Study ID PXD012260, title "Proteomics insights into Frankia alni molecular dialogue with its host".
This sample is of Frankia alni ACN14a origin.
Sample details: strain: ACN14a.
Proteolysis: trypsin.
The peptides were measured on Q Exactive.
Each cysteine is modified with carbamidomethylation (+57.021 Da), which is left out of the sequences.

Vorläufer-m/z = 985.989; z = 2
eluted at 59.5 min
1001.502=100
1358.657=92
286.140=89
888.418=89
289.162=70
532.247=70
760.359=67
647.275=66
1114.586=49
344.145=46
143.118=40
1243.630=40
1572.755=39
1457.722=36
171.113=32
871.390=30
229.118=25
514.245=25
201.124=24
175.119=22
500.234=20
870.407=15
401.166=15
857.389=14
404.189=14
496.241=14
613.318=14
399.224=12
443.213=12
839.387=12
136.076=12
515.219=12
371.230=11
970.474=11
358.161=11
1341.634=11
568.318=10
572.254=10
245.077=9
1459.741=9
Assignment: GIDLDVDELLQLDQDNR
Match probability: 99%
Calculated monoisotopic mass: 1969.9593 Da; Matched intensity: 91%; Cleavages seen: 15 of 16; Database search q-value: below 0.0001; From protein: Serine--tRNA ligase (serS, Q0RNT4); Order taken from the database: G1-I2
Peak assignments: 175.119 y1+ | 289.162 y2+ | 404.189 y3+ | 532.247 y4+ | 647.275 y5+ | 760.359 y6+ | 888.418 y7+ | 1001.502 y8+ | 1114.586 y9+ | 1243.630 y10+ | 1358.657 y11+ | 1457.722 y12+ | 1572.755 y13+ | 171.113 b2+ | 286.140 b3+ | 399.224 b4+ | 613.318 b6+ | 857.389 b8+ | 970.474 b9+ | 515.219 y4-NH3+ | 870.407 y7-H2O+ | 871.390 y7-NH3+ | 1341.634 y11-NH3+ | 496.241 b5-H2O+ | 143.118 a2+ | 371.230 a4+ | 201.124 internal-ID-CO | 229.118 internal-ID | 245.077 internal-DE | 344.145 internal-DLD | 358.161 internal-DEL | 443.213 internal-DLDV